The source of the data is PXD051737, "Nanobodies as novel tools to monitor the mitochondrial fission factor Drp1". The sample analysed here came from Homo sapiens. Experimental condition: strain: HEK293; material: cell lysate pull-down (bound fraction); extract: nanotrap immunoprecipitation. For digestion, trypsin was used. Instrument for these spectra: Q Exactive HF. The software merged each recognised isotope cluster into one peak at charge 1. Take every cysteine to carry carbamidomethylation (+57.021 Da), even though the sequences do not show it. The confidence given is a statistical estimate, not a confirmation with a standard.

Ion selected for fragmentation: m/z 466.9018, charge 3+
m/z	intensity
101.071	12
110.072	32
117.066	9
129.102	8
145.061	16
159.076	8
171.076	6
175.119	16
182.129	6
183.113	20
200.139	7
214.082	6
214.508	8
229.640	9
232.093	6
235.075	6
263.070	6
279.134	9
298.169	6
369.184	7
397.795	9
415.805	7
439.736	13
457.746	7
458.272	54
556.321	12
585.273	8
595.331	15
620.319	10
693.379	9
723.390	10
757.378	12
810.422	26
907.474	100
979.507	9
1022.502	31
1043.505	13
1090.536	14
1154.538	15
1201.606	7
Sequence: QVQSQAHGLQM(+15.99)R
Match probability: 90%
Modified residues: oxidation on M11
Elemental formula: C56H95N21O19S
Calculated mass: 1397.6834 Da
Precursor error: +0.1 ppm
Explained intensity: 25%
Cleavages seen: 4 of 11
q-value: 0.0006
Protein match: Structural maintenance of chromosomes protein 1A (SMC1A, Q14683)
Position in protein: 700-711
Taxon: Homo sapiens
Neutral mass: 1397.684 Da
Identified fragments:
imm(H): 110.072
y_1: 175.119
y_10-NH3: 1154.538
y_9: 1043.505
a_1: 101.071
y_6: 757.378
y_5-CH4SO: 556.321
y_5: 620.319
y_9-CH4SO: 979.507
y_6-CH4SO: 693.379
a_2: 200.139